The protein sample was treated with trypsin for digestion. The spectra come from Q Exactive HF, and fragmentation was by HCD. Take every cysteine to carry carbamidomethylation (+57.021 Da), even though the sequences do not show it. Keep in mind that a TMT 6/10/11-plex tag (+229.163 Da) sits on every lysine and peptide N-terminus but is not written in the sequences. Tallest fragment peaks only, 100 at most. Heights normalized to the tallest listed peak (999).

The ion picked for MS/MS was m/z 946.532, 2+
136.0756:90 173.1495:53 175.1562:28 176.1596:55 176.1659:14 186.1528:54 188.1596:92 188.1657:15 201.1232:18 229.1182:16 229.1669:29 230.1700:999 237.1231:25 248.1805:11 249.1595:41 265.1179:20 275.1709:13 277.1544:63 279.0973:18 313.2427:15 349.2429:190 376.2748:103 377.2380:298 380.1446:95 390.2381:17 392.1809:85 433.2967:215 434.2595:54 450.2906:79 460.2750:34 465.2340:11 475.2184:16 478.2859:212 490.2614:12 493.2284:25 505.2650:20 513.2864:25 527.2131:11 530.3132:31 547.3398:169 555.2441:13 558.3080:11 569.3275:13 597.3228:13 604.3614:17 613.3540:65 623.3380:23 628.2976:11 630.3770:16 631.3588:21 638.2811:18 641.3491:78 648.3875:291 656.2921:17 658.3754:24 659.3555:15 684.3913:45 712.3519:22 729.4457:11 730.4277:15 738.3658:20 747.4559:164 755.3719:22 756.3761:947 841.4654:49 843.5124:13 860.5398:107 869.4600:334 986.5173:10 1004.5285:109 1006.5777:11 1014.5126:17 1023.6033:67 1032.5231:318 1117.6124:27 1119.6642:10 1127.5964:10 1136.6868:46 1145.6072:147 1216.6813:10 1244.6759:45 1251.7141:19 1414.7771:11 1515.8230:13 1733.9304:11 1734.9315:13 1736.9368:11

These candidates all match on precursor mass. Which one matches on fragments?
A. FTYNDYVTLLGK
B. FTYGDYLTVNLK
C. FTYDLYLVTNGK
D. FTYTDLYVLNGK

C
b and y ions matched to peaks: 8 for A, 7 for B, 19 for C and 9 for D.

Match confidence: 0.99
Labelled peaks:
Y immonium 136.0756
int. VT 201.1232
int. DL 229.1182
cleaved tag 230.1700
int. TY-CO 237.1231
int. LY-CO 249.1595
int. TY 265.1179
int. LY 277.1544
int. YD 279.0973
a1 349.2429
y1 376.2748
b1 377.2380
int. TYD 380.1446
int. LYL 390.2381
int. YDL 392.1809
y2 433.2967
a2 450.2906
b2-H2O 460.2750
b2 478.2859
int. TYDL 493.2284
int. DLYL 505.2650
y3-NH3 530.3132
y3 547.3398
int. YDLY 555.2441
a3 613.3540
b3-H2O 623.3380
y4-H2O 630.3770
y4-NH3 631.3588
b3 641.3491
y4 648.3875
y5-H2O 729.4457
y5-NH3 730.4277
b4-H2O 738.3658
y5 747.4559
b4 756.3761
a5 841.4654
y6-NH3 843.5124
y6 860.5398
b5 869.4600
a6 1004.5285
y7-NH3 1006.5777
b6-H2O 1014.5126
y7 1023.6033
b6 1032.5231
a7 1117.6124
y8-NH3 1119.6642
b7-H2O 1127.5964
y8 1136.6868
b7 1145.6072
a8 1216.6813
b8 1244.6759
y9 1251.7141
y10 1414.7771
y11 1515.8230